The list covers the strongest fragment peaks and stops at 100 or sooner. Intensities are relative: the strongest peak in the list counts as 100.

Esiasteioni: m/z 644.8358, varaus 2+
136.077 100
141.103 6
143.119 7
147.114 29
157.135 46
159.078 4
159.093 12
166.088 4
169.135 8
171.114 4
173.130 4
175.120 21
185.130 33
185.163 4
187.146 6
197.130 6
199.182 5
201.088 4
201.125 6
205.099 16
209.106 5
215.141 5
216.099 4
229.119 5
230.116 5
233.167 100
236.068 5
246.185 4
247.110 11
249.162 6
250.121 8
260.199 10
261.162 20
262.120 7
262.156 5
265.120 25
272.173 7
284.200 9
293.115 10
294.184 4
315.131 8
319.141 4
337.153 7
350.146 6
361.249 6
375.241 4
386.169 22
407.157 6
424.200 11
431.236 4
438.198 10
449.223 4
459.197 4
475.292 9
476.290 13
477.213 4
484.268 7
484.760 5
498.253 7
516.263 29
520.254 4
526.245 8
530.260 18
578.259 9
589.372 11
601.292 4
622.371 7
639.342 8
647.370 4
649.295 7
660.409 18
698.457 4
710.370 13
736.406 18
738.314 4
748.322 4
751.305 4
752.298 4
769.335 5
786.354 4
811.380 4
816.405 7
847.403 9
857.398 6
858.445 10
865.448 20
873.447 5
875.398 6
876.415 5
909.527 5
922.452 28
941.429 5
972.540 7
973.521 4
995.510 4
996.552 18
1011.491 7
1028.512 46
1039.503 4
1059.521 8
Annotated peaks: 147.11 y1 +K | 260.20 y2 +I | 361.25 y3 +T | 475.29 y4 +N | 736.41 y6 +NF | 865.45 y7 +E | 1028.51 y8 +Y | 261.16 b2 +FI | 1011.49 y8-NH3 | 233.17 a2 | 407.16 int YEN | 477.21 int NFNT | 136.08 Y immonium
Sequences that fit:
- FIYENFNTIK (prob. 0.99)
Molecular formula: C62H89N13O17
Precursor error: +5.5 ppm
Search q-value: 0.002
Observed mass: 1287.657 Da
Stretches of unproven order: F1-I2, N5-F6

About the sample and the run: Organism: Bombyx mori. Sample details: material: whole animal; time: egg, freshly laid (white); stage: egg. Proteins were subjected to digestion with trypsin. Which instrument and fragmentation? Orbitrap Exploris 480 and HCD.